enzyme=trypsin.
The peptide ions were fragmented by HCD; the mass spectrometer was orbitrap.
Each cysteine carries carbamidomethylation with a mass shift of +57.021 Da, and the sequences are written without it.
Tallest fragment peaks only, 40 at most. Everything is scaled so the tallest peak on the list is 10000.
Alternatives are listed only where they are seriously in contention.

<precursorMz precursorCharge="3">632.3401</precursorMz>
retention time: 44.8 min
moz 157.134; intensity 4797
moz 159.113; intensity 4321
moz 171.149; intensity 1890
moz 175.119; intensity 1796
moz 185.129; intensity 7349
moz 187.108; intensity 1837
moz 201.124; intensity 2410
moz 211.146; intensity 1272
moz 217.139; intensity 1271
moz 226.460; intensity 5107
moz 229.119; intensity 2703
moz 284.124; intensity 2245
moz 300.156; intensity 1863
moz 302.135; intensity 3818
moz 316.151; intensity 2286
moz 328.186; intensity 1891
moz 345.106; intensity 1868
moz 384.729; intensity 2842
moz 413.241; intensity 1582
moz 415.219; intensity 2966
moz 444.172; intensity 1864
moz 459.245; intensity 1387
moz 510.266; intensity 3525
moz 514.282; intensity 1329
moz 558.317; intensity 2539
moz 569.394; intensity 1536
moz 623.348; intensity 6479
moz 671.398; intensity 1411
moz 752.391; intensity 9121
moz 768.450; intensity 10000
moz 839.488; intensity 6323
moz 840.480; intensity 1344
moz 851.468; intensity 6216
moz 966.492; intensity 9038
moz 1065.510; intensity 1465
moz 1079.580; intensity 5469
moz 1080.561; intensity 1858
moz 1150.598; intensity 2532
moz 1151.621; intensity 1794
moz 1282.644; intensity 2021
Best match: VSDIVVNDDVAPIVFHR (very strong, 99%)
Mass error: +1.9 ppm
Explained intensity: 41%
Backbone bonds with an ion: 11 of 16
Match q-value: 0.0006
Precursor neutral mass: 1893.998 Da
Residues the ladder does not order: V1-S2, N7-V10, F15-H16
Peaks accounted for: a2 = 159.113, y1 = 175.119, b2 = 187.108, b3-H2O = 284.124, b3 = 302.135, SDI internal = 316.151, DIV internal = 328.186, NDD internal = 345.106, y6²⁺ = 384.729, b4 = 415.219, VNDD internal = 444.172, y3 = 459.245, b5 = 514.282, y4 = 558.317, y5 = 671.398, y6 = 768.450, y7 = 839.488, y10-H2O = 1150.598, y11 = 1282.644
Probable co-eluting peptide: LALDVEIATYR (2+, m/z 632.35): b2 = 185.129, b4 = 413.241, y4 = 510.266, y5 = 623.348, y6 = 752.391, y7 = 851.468, y8 = 966.492, y9 = 1079.580